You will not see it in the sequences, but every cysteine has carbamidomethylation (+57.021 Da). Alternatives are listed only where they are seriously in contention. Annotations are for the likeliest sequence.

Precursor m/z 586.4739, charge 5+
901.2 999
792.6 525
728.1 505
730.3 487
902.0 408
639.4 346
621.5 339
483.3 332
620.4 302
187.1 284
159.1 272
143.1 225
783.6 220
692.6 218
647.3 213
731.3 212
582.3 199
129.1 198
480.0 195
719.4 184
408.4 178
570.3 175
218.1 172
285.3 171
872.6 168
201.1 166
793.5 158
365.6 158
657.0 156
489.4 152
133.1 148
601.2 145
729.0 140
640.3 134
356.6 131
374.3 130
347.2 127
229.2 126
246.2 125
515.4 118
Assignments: 246.2 [y2 +VK]; 374.3 [y3 +K]; 489.4 [y4 +D]; 620.4 [y5 +M]; 719.4 [y6 +V]; 621.5 [y12^2]; 657.0 [y13^2 +A]; 692.6 [y14^2 +A]; 728.1 [y15^2 +A]; 792.6 [y16^2 +E]; 872.6 [y17^2 +C]; 901.2 [y18^2 +G]; 601.2 [y18^3]; 483.3 [b5]; 570.3 [b6 +S]; 730.3 [b7 +C]; 365.6 [b7^2]; 515.4 [b10^2 +IDA]; 129.1 [y1-H2O]; 229.2 [y2-NH3]; 731.3 [b7 13C]
Suggested sequence: GRGPDSCIDAVGCEAAAHGAADAVMDKVK - 99%
Modifications: only the fixed ones
Monoisotopic mass: 2927.3324 Da
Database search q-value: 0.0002
Protein match: Glutathione-dependent formaldehyde dehydrogenase (HKX05_19815, A0A7Y7QYK4)
Residues whose order the peaks leave open: G1-D5, I8-A10, H18-A23, V28-K29

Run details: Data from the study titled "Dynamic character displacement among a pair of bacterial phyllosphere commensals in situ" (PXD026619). The study's record names Rhizobium sp. Leaf68 and Sphingomonas sp. Leaf257. Protease for the digest: trypsin. Run on Orbitrap Fusion, fragmented with HCD. Low-resolution MS/MS; allow 0.5 m/z on fragment masses.